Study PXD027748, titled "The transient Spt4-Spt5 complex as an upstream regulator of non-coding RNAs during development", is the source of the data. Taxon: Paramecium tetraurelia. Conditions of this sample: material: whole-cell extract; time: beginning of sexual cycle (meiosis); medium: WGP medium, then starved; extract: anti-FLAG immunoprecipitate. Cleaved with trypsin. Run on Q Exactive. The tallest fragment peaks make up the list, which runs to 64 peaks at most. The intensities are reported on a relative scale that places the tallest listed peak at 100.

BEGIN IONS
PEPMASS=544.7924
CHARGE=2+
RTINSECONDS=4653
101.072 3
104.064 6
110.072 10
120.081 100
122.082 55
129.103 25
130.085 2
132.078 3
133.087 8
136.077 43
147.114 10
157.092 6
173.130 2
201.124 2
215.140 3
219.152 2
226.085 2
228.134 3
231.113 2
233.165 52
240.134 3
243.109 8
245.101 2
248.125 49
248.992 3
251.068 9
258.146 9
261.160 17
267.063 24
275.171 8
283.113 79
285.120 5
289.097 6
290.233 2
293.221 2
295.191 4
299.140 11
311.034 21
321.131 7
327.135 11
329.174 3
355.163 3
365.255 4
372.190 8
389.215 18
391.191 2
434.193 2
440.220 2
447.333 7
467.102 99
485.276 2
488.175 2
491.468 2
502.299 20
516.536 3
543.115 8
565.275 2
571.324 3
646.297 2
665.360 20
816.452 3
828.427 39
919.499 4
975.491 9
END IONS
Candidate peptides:
  LFYYLNQK	99%
Modified residues: none
Calculated mass: 1087.5702 Da
Bonds covered: 7 of 7
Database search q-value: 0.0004
Precursor neutral mass: 1087.570 Da
Interpreted peaks:
Imm-F	120.081
a2	233.165
Imm-Y	136.077
y6	828.427
y1-H2O	129.103
y4	502.299
y5	665.360
y3	389.215
b2	261.160
int(YY-CO)	299.140
int(YY)	327.135
y1	147.114
y2-NH3	258.146
y7	975.491
y3-NH3	372.190
y2	275.171
int(NQ)	243.109
int(LN)	228.134
Imm-Q	101.072
y1-NH3	130.085
y4-NH3	485.276
int(YYL)	440.220